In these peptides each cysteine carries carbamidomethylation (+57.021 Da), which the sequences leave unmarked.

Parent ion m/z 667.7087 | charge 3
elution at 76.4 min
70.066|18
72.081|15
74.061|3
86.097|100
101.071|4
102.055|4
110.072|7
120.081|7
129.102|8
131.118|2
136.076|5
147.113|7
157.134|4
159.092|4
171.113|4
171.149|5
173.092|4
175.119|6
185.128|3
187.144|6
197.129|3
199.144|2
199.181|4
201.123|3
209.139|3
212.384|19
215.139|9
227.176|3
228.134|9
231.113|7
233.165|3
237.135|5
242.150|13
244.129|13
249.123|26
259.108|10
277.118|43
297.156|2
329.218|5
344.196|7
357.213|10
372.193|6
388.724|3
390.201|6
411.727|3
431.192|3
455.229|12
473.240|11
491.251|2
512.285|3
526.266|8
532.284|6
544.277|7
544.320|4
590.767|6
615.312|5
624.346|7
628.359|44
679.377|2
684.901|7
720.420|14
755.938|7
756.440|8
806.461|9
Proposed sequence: EFITAAIPASQKTVNGVVR
Confidence in the match: high
PTMs: none | Calculated monoisotopic mass: 2000.1055 Da | Precursor error: -0.6 ppm | Bonds covered: 8 of 18 | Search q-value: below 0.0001 | Taxon: Cryptococcus neoformans | Order taken from the database: E1-F2, P8-V14, N15-V18
Marked peaks: 70.07 (P immonium), 72.08 (V immonium), 74.06 (T immonium), 86.10 (L/I immonium), 101.07 (Q immonium), 102.06 (a_1), 120.08 (F immonium), 157.13 (int AI-CO), 171.15 (int VV-CO), 173.09 (int TA), 175.12 (y_1), 185.13 (int AI), 187.14 (int IT-CO), 197.13 (int IT-H2O), 199.14 (int VV), 201.12 (int TV), 215.14 (int IT), 244.13 (int TAA), 249.12 (a_2), 259.11 (b_2-H2O), 277.12 (b_2), 329.22 (int KTV), 357.21 (int ITAA), 372.19 (b_3-H2O), 390.20 (b_3), 473.24 (b_4-H2O), 491.25 (b_4), 512.29 (int PASQK), 544.28 (b_5-H2O), 544.32 (y_5), 615.31 (b_6-H2O), 628.36 (y_12^2), 684.90 (y_13^2), 720.42 (y_14^2), 755.94 (y_15^2), 756.44 (y_15^2+i), 806.46 (y_16^2)

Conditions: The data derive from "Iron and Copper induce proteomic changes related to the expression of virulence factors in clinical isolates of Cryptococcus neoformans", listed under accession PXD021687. The sample material stems from Cryptococcus neoformans VNI. The sample: strain: clinical isolate 2807 (VNI); material: cytoplasmic protein extract of yeast cells; medium: minimal medium. Proteolysis was carried out with trypsin. MS/MS acquired on Q Exactive HF.